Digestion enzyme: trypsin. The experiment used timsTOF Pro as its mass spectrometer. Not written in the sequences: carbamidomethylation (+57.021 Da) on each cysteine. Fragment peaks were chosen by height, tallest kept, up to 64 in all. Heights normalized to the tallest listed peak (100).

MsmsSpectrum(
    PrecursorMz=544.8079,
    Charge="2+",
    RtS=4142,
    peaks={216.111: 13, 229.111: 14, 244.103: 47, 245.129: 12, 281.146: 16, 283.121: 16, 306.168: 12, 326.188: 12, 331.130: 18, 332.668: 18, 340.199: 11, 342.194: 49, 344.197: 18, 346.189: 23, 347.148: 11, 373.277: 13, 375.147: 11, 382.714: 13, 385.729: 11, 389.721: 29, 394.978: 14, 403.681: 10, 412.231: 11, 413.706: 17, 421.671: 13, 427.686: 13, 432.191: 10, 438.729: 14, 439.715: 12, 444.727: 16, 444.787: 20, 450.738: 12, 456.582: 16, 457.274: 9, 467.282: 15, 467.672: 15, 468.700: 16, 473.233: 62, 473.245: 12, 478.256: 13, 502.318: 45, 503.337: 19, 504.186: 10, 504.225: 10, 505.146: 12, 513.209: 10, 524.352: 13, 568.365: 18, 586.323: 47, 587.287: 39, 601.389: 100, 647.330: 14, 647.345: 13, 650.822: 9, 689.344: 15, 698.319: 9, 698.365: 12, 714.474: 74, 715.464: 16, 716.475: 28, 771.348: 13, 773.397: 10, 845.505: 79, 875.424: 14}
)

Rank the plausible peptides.
GWMIVEILK (confident)

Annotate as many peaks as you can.
ion	m/z
y5	601.39
y7	845.51
y6	714.47
b2	244.10
y4	502.32
b5	587.29
MIV internal	344.20
a2	216.11
y3	373.28
b3	375.15
a3	347.15
b6-H2O	698.32